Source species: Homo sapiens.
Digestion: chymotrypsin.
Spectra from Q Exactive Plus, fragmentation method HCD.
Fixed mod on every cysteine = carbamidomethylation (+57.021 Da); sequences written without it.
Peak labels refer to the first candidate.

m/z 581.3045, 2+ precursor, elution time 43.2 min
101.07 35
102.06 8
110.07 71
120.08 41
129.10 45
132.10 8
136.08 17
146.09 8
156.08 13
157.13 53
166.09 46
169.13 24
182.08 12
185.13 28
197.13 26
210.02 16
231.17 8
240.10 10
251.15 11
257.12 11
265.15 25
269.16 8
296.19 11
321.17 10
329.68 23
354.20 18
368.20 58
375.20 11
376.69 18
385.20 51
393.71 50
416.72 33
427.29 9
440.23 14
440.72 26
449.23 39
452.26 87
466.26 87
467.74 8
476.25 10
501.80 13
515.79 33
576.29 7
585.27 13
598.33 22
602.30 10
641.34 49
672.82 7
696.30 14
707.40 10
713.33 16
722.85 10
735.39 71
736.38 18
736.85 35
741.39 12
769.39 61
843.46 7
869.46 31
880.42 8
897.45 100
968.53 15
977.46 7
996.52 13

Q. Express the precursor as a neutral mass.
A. 1160.594 Da, calculated as (m/z − 1.00728) × 2.

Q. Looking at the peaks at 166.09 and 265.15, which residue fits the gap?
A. Observed 99.06, residue mass 99.07, matched to valine (V).

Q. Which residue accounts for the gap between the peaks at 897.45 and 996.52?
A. Observed 99.07, residue mass 99.07, matched to valine (V).

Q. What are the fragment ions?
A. y1 +F at 166.09, y2 +V at 265.15, b2 +AL at 185.13, b6 at 641.34, b6^2 at 321.17, b7 +Q at 769.39, b7^2 at 385.20, b8 +Q at 897.45, b8^2 at 449.23, b9 +V at 996.52, y3-H2O at 375.20, b7-NH3^2 at 376.69, b8-NH3 at 880.42, b8-H2O^2 at 440.23, b8-NH3^2 at 440.72, a2 at 157.13, a7 at 741.39, a8 at 869.46, a9 at 968.53, imm. Q at 101.07, imm. F at 120.08

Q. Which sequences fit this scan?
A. ALDRGQQQVF (99%)